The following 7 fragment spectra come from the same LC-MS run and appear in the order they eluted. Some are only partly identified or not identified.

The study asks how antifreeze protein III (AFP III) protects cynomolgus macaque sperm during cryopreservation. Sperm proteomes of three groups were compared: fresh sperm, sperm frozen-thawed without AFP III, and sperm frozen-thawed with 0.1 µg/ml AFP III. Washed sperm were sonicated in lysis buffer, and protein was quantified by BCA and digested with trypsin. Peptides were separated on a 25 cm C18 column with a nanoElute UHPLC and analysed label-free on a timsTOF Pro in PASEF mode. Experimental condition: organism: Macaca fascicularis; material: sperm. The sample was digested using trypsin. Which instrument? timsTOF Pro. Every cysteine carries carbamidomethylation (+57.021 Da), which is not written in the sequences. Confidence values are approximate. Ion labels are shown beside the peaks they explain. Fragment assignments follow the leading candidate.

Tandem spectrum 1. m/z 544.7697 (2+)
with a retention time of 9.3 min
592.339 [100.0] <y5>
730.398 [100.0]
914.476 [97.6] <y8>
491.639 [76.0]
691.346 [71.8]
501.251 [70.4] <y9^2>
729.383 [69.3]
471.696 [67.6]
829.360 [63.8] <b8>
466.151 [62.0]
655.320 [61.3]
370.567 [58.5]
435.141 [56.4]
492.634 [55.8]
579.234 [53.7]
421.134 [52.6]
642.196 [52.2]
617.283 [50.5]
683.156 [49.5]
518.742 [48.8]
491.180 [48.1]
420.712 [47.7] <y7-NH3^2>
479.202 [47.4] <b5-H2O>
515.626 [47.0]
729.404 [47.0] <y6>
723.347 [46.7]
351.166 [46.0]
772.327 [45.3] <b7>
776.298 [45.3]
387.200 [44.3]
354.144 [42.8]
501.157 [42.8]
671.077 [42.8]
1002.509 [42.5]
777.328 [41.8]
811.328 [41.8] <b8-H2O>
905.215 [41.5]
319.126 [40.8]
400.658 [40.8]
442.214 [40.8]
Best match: SSGQHFQGIK 99%

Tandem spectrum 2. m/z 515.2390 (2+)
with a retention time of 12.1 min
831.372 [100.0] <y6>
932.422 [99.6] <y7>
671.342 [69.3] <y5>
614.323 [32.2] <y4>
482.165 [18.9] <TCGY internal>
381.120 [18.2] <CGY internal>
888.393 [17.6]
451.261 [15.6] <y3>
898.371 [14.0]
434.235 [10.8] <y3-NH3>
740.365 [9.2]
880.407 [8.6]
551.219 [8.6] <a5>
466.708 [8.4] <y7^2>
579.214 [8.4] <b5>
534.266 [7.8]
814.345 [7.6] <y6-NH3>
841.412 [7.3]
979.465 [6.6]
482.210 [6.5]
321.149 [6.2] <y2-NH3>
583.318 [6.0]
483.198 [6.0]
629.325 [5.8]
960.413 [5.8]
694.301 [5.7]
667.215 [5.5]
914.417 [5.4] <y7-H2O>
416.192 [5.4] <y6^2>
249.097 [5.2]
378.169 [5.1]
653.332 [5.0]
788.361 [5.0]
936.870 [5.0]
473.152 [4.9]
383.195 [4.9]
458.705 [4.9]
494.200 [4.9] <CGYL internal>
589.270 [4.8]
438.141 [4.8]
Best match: PTCGYLYR 99%

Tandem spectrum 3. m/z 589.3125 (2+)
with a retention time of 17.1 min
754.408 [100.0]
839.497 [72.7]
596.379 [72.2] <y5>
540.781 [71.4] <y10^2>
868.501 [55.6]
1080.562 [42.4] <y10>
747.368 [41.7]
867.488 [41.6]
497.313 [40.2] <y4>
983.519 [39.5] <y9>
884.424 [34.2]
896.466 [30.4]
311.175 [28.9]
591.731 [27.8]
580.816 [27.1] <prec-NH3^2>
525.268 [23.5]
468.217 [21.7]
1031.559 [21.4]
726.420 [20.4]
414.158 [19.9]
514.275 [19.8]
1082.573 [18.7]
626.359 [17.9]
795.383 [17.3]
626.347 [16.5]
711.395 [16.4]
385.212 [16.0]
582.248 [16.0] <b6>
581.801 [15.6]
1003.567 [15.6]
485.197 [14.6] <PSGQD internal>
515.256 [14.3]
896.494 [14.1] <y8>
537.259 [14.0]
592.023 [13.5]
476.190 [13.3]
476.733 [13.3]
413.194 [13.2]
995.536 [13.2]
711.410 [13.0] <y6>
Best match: PPSGQDVPRPK 99%

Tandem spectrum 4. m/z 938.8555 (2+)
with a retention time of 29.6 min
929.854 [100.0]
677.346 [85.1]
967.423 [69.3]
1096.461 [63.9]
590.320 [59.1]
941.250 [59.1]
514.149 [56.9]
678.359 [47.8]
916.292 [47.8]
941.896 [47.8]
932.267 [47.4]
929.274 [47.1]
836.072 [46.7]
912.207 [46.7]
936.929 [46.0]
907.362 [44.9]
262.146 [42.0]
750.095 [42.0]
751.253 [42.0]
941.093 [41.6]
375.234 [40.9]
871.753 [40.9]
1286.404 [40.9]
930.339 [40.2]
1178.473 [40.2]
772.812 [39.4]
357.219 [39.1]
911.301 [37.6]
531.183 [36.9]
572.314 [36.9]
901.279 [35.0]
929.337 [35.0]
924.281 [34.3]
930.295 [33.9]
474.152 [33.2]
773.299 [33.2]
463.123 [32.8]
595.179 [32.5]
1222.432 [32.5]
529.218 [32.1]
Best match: not identified

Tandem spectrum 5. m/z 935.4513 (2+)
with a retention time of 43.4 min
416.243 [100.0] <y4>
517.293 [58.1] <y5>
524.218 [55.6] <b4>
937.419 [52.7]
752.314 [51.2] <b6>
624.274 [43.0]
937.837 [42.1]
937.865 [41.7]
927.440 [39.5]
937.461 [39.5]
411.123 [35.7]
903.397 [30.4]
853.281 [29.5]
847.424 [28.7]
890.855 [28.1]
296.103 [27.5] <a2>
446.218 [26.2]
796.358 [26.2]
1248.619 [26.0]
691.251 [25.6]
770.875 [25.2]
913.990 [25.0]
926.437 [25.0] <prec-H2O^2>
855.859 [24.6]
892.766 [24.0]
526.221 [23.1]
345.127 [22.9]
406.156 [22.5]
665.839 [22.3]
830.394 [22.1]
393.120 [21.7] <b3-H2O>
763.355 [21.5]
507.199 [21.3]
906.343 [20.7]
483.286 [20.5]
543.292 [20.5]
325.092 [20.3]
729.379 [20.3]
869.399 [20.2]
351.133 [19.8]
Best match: CYSIVENTCIITPTAK 50%; else anything else 50%

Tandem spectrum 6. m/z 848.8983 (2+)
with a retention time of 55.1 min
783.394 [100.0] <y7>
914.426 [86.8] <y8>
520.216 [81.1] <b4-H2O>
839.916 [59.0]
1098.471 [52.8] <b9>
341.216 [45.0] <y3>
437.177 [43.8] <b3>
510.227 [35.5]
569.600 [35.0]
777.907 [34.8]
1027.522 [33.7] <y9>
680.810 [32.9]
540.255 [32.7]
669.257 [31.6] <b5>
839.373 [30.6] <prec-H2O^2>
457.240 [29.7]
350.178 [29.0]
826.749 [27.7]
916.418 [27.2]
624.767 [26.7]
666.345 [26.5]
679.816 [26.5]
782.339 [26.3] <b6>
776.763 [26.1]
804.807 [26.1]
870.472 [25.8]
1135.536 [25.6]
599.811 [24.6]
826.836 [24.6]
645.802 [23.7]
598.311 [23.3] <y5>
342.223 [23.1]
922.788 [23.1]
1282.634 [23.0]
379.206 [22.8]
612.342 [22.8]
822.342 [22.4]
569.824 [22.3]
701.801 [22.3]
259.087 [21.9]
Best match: SYWTMLMGQQEPPK selected as M+1 70%; else anything else 30%

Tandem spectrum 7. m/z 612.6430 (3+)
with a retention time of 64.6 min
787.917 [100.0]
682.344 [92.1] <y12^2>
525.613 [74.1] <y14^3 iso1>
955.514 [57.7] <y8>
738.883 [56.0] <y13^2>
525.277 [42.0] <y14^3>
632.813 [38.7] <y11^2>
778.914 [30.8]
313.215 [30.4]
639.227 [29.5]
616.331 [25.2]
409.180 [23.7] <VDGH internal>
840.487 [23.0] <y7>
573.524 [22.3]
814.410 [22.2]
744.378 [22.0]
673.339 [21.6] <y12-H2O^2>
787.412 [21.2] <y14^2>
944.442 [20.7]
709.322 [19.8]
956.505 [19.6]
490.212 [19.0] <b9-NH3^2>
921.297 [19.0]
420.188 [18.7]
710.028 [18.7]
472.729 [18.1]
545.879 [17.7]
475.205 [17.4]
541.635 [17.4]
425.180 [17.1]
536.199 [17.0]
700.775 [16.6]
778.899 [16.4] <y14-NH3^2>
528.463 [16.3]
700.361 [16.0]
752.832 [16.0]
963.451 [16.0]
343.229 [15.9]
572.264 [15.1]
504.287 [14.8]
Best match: DFPLVDGHN[Deamidated]DLPQVLR 85%; else anything else 15%